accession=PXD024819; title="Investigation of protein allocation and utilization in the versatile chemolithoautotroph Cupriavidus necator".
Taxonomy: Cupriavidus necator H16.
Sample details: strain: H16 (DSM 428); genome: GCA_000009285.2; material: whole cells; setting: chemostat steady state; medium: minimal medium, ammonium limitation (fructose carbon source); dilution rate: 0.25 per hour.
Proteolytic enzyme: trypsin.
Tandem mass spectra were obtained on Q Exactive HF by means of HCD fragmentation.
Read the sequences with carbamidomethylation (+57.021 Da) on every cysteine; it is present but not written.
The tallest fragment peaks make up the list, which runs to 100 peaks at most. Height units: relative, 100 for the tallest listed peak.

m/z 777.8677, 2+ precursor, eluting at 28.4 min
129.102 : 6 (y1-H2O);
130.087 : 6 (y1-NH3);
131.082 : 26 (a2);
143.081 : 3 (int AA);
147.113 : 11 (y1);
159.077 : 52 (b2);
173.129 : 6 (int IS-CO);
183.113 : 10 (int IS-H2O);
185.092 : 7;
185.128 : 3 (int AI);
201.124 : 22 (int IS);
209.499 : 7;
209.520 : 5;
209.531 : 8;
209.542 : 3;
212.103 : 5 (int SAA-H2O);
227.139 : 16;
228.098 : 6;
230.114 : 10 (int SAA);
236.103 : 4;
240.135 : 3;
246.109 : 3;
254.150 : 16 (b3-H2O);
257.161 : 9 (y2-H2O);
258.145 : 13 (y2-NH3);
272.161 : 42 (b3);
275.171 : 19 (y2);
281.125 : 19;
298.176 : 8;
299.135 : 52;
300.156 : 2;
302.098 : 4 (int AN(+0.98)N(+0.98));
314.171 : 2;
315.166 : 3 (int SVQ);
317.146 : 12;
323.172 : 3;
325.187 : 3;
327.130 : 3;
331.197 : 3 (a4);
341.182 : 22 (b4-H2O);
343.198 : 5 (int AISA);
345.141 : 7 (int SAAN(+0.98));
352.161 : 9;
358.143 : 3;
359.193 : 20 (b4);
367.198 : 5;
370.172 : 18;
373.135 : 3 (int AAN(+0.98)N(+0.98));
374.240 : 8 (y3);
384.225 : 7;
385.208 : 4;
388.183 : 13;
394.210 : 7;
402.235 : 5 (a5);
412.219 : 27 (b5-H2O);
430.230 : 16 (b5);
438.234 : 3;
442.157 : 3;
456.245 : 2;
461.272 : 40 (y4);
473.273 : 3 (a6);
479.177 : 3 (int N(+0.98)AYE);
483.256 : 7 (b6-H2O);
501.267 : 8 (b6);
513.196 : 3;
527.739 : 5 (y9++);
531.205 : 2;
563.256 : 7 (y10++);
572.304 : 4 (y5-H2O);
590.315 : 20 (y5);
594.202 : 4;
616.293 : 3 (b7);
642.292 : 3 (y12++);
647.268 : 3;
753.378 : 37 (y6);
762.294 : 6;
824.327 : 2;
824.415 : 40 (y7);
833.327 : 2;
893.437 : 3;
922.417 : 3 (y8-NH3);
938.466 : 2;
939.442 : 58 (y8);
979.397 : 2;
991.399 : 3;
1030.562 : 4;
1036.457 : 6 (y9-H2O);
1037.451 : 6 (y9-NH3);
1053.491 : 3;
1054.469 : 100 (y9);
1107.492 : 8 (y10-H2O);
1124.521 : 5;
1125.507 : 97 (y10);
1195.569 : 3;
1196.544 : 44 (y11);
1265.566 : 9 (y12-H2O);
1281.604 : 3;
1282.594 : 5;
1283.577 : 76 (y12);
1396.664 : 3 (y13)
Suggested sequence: SAISAAN(+0.98)N(+0.98)AYESVQK (high, 99%)
Mods: deamidation on N7 and deamidation on N8
Monoisotopic mass: 1553.7209 Da
Share of listed intensity explained: 77%
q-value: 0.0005
From protein: Phasin (phaP1, Q0KBV4)
Position in protein: 136-150
Taxon: Cupriavidus necator
Order not shown by the fragments: S1-A2